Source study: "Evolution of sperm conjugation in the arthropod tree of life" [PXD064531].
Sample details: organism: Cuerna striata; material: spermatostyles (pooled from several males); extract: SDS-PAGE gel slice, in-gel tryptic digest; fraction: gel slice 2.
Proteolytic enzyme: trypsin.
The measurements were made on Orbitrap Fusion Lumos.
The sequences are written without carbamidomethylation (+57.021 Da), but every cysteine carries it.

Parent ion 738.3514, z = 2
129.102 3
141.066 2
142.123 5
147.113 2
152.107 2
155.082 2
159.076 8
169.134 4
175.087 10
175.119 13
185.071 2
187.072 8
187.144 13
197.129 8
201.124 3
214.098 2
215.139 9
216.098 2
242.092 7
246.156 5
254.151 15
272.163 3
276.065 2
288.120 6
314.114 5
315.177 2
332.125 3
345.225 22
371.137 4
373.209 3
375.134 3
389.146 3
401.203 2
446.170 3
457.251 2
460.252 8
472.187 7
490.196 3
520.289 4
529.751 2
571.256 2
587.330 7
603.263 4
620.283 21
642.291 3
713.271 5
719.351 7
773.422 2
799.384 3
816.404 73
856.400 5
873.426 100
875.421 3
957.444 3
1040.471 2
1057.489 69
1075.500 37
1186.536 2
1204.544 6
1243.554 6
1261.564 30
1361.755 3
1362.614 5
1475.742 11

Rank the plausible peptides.
LTGEW(ox)GPVCDVAR 90%

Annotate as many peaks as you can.
873.426  y8
816.404  y7
1057.489  y9-H2O
1075.500  y9
1261.564  y11
345.225  y3
620.283  y5
254.151  b3-H2O
187.144  a2
175.119  y1
215.139  b2
197.129  b2-H2O
159.076  TG internal
187.072  GE internal
460.252  y4
719.351  y6
472.187  PVCD internal
288.120  TGE internal
1243.554  y11-H2O
1204.544  y10
1362.614  y12
856.400  y8-NH3
246.156  y2
314.114  EW(ox)-H2O internal
371.137  GEW(ox)-H2O internal
375.134  VCD internal
446.170  GEW(ox)G internal
799.384  y7-NH3
373.209  a4
389.146  GEW(ox) internal
642.291  b6-H2O
332.125  EW(ox) internal
490.196  TGEW(ox) internal
272.163  b3
276.065  CD internal
1186.536  y10-H2O
401.203  b4
155.082  GP internal
571.256  PVCDV internal
141.066  TG-H2O internal

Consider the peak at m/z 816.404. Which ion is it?
It is y7 at m/z 816.404: the last 7 residues (PVCDVAR), charge 1+.

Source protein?
aconitate hydratase (g.37025, A0A1B6G2I2, Cuerna arida), residues 409 to 421.

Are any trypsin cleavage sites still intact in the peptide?
None present.

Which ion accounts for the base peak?
It is y8 at m/z 873.426: the last 8 residues (GPVCDVAR), charge 1+.